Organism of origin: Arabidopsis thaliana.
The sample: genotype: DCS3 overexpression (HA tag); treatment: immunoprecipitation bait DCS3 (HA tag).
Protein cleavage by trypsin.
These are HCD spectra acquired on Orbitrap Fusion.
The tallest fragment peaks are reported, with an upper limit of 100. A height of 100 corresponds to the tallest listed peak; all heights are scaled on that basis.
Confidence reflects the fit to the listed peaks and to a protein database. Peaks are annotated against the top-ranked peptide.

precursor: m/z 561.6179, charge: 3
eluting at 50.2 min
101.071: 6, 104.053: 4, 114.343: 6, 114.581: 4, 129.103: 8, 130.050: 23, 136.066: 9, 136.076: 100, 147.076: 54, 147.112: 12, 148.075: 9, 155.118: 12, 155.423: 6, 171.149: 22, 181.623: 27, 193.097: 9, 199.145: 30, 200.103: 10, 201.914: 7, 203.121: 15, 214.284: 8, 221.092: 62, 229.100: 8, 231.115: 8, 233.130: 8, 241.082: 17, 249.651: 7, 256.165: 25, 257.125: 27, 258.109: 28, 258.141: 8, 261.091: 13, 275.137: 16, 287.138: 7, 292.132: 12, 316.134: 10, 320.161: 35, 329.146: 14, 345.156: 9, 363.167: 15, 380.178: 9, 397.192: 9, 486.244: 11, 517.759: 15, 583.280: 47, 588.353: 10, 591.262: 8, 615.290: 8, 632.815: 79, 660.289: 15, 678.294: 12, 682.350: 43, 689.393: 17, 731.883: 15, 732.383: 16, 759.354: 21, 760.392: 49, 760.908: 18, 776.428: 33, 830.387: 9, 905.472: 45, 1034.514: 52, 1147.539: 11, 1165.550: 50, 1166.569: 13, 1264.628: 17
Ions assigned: y1 = 147.11; y5 = 588.35; y6 = 689.39; y7 = 776.43; y8 = 905.47; y9 = 1034.51; y9++ = 517.76; y10 = 1165.55; y10++ = 583.28; y11 = 1264.63; y11++ = 632.82; y12++ = 682.35; y13++ = 731.88; y14++ = 760.39; b2 = 221.09; b3 = 320.16; y1-H2O = 129.10; y2-H2O = 258.14; y10-H2O = 1147.54; a2 = 193.10; VV-CO internal = 171.15; VV internal = 199.15; VM-CO internal = 203.12; VM internal = 231.12; GVV internal = 256.17; ME internal = 261.09; immonium M = 104.05; immonium Y = 136.08; y13++ 13C = 732.38
ID: YGVVVMEESTGRVEK, probability 0.99
Mods: none; Formula: C72H119N19O25S; Calculated mass: 1681.8345 Da; Explained intensity: 63%; Protein's organism: Arabidopsis thaliana; Observed mass: 1681.832 Da